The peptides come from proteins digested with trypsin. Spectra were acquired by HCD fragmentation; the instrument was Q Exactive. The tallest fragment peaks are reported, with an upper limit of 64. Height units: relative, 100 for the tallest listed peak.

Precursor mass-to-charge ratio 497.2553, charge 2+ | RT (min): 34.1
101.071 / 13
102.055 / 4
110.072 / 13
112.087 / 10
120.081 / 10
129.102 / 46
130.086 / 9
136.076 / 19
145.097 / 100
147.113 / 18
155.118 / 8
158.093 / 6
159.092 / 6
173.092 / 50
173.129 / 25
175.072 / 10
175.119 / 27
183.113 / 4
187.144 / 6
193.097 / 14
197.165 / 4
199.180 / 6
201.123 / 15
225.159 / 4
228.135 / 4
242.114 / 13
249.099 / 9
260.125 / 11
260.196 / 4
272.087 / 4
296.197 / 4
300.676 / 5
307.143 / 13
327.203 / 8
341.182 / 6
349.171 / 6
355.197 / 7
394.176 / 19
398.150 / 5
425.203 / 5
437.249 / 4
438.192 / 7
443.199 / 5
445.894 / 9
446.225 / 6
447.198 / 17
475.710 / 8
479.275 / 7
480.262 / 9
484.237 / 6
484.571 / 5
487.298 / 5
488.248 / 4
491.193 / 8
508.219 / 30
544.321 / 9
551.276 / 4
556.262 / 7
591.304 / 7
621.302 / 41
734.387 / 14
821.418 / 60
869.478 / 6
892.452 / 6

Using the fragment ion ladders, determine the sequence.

The precursor m/z of 497.2553 at charge 2+ translates to a neutral mass of 992.496 Da.

With water plus a proton (19.018) as the starting point, the y ladder from the C-terminus reads:
y1 147.113: +128.095 = K
y2 307.143: +160.030 = C(+57.02)
y3 394.176: +87.033 = S
y4 508.219: +114.043 = N
y5 621.302: +113.083 = L/I
y6 734.387: +113.085 = L/I
y7 821.418: +87.031 = S
y8 892.452: +71.034 = A
Gap between the last y ion and the whole peptide (MH+): 101.05 = T

b series, reading in from the N-terminus, initial value a proton (1.007):
b2 173.092: +172.085 = tentatively A + T, order unknown
b3 260.125: +87.033 = S

The matched peptide reads TASLLNSC(+57.02)K and has a calculated mass of 992.496 Da. The ladders do not distinguish L from I.

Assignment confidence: 99%
Assigned peaks: y1-H2O at 129.10, y1-NH3 at 130.09, a2 at 145.10, y1 at 147.11, b2 at 173.09, internal-SL-CO at 173.13, internal-SL-H2O at 183.11, internal-SL at 201.12, internal-LN at 228.14, b3-H2O at 242.11, b3 at 260.13, y2 at 307.14, b4-H2O at 355.20, y3 at 394.18, parent-H2O^2 at 488.25, y4-NH3 at 491.19, y4 at 508.22, y5 at 621.30, y6 at 734.39, y7 at 821.42, y8 at 892.45